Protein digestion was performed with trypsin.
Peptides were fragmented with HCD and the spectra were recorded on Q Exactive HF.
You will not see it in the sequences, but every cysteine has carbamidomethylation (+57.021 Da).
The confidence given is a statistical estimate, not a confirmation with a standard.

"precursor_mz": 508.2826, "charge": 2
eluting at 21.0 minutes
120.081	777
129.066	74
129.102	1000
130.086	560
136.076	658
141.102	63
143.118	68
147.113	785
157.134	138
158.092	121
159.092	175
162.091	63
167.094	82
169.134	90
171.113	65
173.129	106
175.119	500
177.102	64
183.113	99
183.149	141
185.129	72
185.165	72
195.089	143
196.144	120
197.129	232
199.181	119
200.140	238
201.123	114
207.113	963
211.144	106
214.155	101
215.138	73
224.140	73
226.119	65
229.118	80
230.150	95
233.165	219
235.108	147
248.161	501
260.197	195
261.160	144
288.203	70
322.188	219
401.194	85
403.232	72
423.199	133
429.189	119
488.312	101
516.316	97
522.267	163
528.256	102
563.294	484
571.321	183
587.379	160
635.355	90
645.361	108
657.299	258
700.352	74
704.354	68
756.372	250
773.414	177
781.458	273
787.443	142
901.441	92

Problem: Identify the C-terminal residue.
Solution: Lysine, i.e. K.

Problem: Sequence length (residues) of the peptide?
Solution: The peptide has 9 residues.

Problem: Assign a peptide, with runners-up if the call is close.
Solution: SFGHVEVLK (0.99)

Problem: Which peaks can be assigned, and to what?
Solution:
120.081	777 [F immonium]
129.066	74 [?]
129.102	1000 [y1-H2O]
130.086	560 [y1-NH3]
136.076	658 [?]
141.102	63 [?]
143.118	68 [?]
147.113	785 [y1]
157.134	138 [?]
158.092	121 [?]
159.092	175 [?]
162.091	63 [?]
167.094	82 [?]
169.134	90 [?]
171.113	65 [?]
173.129	106 [?]
175.119	500 [?]
177.102	64 [?]
183.113	99 [?]
183.149	141 [?]
185.129	72 [?]
185.165	72 [?]
195.089	143 [?]
196.144	120 [?]
197.129	232 [?]
199.181	119 [?]
200.140	238 [?]
201.123	114 [?]
207.113	963 [a2]
211.144	106 [?]
214.155	101 [?]
215.138	73 [?]
224.140	73 [?]
226.119	65 [?]
229.118	80 [?]
230.150	95 [?]
233.165	219 [?]
235.108	147 [b2]
248.161	501 [?]
260.197	195 [y2]
261.160	144 [?]
288.203	70 [?]
322.188	219 [?]
401.194	85 [a4]
403.232	72 [?]
423.199	133 [int(GHVE)]
429.189	119 [b4]
488.312	101 [y4]
516.316	97 [?]
522.267	163 [?]
528.256	102 [b5]
563.294	484 [?]
571.321	183 [?]
587.379	160 [y5]
635.355	90 [?]
645.361	108 [?]
657.299	258 [b6]
700.352	74 [?]
704.354	68 [?]
756.372	250 [b7]
773.414	177 [?]
781.458	273 [y7]
787.443	142 [?]
901.441	92 [?]

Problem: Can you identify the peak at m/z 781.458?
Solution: The annotation at m/z 781.458 is y7, which stands for the last 7 residues (GHVEVLK), charge 1+.

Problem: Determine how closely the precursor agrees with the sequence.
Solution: The m/z should be 508.2822 in theory, so the error is +0.8 ppm.

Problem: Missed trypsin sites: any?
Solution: No missed sites.

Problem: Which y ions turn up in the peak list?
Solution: y1, y2, y4, y5 and y7.